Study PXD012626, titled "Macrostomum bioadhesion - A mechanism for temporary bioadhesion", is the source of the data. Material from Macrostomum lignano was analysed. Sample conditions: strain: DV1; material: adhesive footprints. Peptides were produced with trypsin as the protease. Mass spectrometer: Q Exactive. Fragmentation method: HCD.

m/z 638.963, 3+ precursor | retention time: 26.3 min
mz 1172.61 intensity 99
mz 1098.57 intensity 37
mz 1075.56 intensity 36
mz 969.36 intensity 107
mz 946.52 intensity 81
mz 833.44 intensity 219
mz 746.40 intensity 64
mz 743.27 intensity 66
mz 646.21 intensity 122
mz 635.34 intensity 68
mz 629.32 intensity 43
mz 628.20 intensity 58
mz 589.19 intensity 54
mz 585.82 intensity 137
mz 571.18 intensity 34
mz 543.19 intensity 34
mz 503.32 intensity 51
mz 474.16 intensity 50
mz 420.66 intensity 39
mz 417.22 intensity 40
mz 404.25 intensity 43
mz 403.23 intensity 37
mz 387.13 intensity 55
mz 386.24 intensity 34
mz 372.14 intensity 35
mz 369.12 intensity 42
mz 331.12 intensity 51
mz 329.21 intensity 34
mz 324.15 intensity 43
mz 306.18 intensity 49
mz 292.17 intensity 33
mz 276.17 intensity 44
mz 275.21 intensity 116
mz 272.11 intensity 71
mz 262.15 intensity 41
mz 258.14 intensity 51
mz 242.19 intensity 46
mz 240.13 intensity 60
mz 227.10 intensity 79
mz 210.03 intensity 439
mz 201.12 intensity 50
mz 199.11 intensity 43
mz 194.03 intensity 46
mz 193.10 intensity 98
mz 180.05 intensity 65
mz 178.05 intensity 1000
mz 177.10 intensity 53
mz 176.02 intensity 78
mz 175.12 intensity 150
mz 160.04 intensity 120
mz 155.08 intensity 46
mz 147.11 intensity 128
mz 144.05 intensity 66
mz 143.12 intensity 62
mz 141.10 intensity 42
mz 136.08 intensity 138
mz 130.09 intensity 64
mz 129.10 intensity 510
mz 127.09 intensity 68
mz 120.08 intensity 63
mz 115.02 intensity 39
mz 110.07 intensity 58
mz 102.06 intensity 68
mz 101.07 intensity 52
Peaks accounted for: 102.06 -> immonium E | 129.10 -> y1-18 | 130.09 -> y1-17 | 147.11 -> y1 | 272.11 -> b2 | 275.21 -> y2 | 324.15 -> int. PPE | 331.12 -> int. SNE | 369.12 -> b3-18 | 372.14 -> b7(2+) | 386.24 -> y3-18 | 387.13 -> b3 | 404.25 -> y3 | 417.22 -> y7(2+) | 420.66 -> b8(2+) | 474.16 -> b4 | 503.32 -> y4 | 571.18 -> b5-18 | 589.19 -> b5 | 628.20 -> b6-18 | 635.34 -> y11(2+) | 646.21 -> b6 | 743.27 -> b7 | 746.40 -> y6 | 833.44 -> y7 | 946.52 -> y8 | 969.36 -> b9 | 1075.56 -> y9 | 1172.61 -> y10
Plausible peptides:
#1 C[Pyro-carbamidomethyl]KDSDGPPEISNEVEKK, 75%
#2 other, 25%
Neutral mass: 1913.867 Da